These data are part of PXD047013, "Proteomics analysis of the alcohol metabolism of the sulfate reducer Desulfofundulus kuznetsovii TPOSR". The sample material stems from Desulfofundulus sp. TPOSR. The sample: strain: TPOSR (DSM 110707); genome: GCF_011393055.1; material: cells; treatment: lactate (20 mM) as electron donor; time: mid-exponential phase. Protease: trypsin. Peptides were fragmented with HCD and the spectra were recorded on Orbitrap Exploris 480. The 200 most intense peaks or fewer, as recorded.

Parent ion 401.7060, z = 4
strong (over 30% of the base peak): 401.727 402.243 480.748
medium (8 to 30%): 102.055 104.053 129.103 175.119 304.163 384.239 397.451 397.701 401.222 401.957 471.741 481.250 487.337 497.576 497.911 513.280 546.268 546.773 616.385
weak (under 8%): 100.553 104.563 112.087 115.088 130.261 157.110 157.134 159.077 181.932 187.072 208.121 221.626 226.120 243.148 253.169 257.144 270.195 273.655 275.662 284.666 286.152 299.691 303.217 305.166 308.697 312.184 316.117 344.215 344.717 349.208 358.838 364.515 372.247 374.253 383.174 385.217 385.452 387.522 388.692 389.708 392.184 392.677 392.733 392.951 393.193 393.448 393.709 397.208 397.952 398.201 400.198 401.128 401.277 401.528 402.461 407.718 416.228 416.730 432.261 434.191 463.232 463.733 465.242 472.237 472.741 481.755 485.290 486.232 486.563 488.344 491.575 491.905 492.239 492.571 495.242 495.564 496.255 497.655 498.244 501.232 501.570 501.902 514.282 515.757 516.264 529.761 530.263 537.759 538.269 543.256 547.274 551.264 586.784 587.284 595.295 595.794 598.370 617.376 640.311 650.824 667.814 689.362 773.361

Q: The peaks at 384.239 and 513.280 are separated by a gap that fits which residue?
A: A residue mass of 129.043, that of glutamate (E), matches the observed gap of 129.041.

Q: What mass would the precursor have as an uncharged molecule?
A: The m/z less the proton mass (1.00728), all multiplied by 4, is 1602.795 Da.

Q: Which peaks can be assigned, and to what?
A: imm E (102.055), imm M (104.053), imm R-NH3 (112.087), y1-H2O (157.110), y1 (175.119), y3-NH3^2 (208.121), NK internal (243.148), b2-NH3 (253.169), b4^2 (257.144), b2 (270.195), y4^2 (273.655), y2-H2O (286.152), y2 (304.163), y2 isotope (305.166), y8^3 (364.515), b3 (384.239), precursor-H2O^4 (397.208), precursor-NH3^4 (397.451), precursor-NH3^4 isotope (397.701), precursor-NH3^4 2nd isotope (397.952), precursor-NH3^4 3rd isotope (398.201), RNE internal (400.198), y6-NH3^2 (407.718), y6^2 (416.228), y6^2 isotope (416.730), y3 (432.261), b7^2 (465.242), y7-H2O^2 (471.741), y7-NH3^2 (472.237), y7-NH3^2 isotope (472.741), y7^2 (480.748), y7^2 isotope (481.250), y7^2 2nd isotope (481.755), b4-NH3 (496.255), y11^3 (497.576), y11^3 isotope (497.911), y11^3 2nd isotope (498.244), ENKE internal (501.232), b4 (513.280), b4 isotope (514.282), b8^2 (529.761), b8^2 isotope (530.263), y8-NH3^2 (537.759), y8^2 (546.268), y8^2 isotope (546.773), y8^2 2nd isotope (547.274), b9^2 (586.784), b9^2 isotope (587.284), b10^2 (650.824), y10^2 (667.814), b6 (773.361)

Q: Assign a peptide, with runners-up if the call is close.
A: {"LRNEMERENKER": 0.99}